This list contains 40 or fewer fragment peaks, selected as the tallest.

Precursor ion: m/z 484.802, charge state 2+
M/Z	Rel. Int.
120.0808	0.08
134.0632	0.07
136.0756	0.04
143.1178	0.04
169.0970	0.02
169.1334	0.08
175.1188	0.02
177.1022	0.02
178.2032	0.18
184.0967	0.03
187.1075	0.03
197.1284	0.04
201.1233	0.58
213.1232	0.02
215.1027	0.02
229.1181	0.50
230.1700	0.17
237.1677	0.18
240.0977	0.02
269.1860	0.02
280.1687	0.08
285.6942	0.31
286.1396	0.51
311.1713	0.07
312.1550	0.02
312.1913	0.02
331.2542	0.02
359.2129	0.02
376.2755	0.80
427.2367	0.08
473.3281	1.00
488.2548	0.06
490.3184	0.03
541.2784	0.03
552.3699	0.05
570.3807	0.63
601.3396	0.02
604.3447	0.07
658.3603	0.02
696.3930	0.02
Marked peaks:
  473.3281 y2
  376.2755 y1
  570.3807 y3
  201.1233 a2
  286.1396 b3
  229.1181 b2
  230.1700 whole tag
  552.3699 y3-H2O
Candidate peptides:
1. DLGLPPK[TMT6plex]	secure, 98%
PTMs: a TMT 6/10/11-plex tag on K7
Theoretical neutral mass: 967.5905 Da
Bonds covered: 5 of 6
Measured neutral mass: 967.589 Da

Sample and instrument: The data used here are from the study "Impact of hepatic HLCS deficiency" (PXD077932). Source organism: Mus musculus. The sample: run type: fraction series; material: liver; genotype: Hlcs floxed; time: 24 h fasted; tmt mix: eGFP-injected control and iCre-injected Hlcs liver knockout; fraction: 18. The proteins underwent trypsin digestion. Recorded with HCD fragmentation (instrument: Orbitrap Fusion Lumos).